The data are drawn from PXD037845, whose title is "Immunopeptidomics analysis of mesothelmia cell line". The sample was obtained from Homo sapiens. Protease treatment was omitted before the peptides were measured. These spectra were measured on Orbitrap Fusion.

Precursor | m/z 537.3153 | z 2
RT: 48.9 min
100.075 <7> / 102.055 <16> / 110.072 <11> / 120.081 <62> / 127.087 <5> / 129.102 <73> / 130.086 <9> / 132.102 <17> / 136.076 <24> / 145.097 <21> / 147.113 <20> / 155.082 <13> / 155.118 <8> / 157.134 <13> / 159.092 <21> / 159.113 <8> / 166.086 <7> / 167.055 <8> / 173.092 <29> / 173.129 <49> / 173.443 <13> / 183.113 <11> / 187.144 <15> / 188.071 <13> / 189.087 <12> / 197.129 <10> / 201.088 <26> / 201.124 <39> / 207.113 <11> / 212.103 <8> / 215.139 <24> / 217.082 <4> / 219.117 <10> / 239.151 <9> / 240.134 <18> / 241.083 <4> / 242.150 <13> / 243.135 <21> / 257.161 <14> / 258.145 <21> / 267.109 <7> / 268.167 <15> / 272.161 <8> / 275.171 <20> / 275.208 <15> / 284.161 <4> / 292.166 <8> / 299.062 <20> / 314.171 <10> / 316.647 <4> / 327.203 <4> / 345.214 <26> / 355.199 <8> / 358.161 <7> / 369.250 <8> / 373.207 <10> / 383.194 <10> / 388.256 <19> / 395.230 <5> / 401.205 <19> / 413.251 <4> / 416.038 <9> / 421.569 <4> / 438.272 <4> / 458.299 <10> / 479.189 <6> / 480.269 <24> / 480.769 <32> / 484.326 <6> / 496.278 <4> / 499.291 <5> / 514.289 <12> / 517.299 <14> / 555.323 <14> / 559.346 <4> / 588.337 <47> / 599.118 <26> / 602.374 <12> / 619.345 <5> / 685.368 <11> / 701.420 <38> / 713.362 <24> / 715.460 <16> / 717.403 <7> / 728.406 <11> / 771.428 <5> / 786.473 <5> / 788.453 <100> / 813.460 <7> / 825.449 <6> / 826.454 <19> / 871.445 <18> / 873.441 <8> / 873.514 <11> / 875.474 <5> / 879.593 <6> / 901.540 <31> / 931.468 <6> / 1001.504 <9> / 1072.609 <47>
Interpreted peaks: 102.055 [imm. E], 129.102 [y1-H2O], 130.086 [y1-NH3], 145.097 [a2], 147.113 [y1], 155.082 [b2-H2O], 173.092 [b2], 257.161 [y2-H2O], 258.145 [y2-NH3], 268.167 [b3-H2O], 272.161 [int(SLA)], 275.171 [y2], 314.171 [int(LAE)], 345.214 [a4], 355.199 [b4-H2O], 373.207 [b4], 388.256 [y3], 401.205 [int(SLAE)], 499.291 [y4-H2O], 517.299 [y4], 588.337 [y5], 701.420 [y6], 771.428 [y7-NH3], 788.453 [y7], 901.540 [y8]
Rank 1: ATLSLAEIQK
Reliability: confident, 99%
Calculated mass: 1072.6128 Da
Precursor mass error: +3.0 ppm
Explained intensity: 38%
Cleavages seen: 8 of 9
From protein: GRB10-interacting GYF protein 2 (GIGYF2, Q6Y7W6)
Protein positions: 942-951
Order not shown by the fragments: A1-T2